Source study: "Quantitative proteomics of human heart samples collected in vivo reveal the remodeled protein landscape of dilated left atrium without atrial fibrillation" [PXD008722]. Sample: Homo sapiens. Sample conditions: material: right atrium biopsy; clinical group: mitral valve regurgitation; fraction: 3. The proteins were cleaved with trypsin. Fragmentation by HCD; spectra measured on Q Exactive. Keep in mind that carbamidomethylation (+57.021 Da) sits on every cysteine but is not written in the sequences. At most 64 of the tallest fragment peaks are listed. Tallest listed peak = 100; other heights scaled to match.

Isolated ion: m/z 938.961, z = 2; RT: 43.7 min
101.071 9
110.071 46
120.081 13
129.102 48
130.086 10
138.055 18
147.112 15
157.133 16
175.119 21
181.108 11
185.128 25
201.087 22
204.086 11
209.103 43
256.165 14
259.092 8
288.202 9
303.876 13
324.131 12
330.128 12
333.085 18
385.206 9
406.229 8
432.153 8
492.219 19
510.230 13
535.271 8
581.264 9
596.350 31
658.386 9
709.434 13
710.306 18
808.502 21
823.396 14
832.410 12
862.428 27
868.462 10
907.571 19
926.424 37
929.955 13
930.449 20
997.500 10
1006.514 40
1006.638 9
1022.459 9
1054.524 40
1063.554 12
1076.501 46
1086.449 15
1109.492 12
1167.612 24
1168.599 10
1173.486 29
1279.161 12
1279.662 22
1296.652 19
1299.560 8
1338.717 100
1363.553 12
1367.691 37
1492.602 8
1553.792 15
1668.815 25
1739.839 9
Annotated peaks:
- imm Q, 101.071
- imm H, 110.071
- y1, 175.119
- a2, 181.108
- b2, 209.103
- b3, 324.131
- b5-H2O, 492.219
- b5, 510.230
- b6, 581.264
- b7, 710.306
- b8, 823.396
- y7, 868.462
- precursor-H2O++, 929.955
- precursor-NH3++, 930.449
- y8, 997.500
- y9, 1054.524
- y10, 1167.612
- y11, 1296.652
- y12, 1367.691
- y14, 1553.792
- y15, 1668.815
- y16, 1739.839
Top hit: HADSVAELGEQID[-18.0106]NLQR
Chance of being right: 80%
Neutral mass: 1875.907 Da